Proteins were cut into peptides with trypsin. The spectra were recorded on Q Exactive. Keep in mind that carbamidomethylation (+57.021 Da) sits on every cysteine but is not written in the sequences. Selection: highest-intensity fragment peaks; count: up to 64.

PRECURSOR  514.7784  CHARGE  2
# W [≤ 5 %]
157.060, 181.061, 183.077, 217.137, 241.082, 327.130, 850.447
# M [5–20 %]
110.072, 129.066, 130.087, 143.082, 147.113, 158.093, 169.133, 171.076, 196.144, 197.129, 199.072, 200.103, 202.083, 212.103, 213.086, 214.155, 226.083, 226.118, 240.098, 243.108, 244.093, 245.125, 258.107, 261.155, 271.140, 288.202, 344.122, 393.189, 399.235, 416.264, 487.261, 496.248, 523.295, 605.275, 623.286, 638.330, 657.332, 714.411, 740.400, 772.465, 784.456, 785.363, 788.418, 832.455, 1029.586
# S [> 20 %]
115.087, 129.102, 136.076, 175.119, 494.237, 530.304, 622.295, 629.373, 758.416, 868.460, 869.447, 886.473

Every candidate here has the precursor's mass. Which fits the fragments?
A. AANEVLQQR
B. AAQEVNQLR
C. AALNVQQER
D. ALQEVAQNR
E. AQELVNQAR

The answer is B. Number of matched b and y ions: 3 for A, 9 for B, 3 for C, 2 for D and 2 for E.

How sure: high, 99%
Marked peaks:
a2	115.087
b2	143.082
y1-NH3	158.093
y1	175.119
AQ internal	200.103
QE-H2O internal	240.098
NQ internal	243.108
QE internal	258.107
b3	271.140
y2	288.202
y3-NH3	399.235
y3	416.264
y4	530.304
y5	629.373
y6-H2O	740.400
y6	758.416
y7-H2O	868.460
y7-NH3	869.447
y7	886.473
Probably mixed in: ENYQTMSR [z=2] - b2 244.093, y3 393.189, y4 494.237, y5 622.295, y6 785.363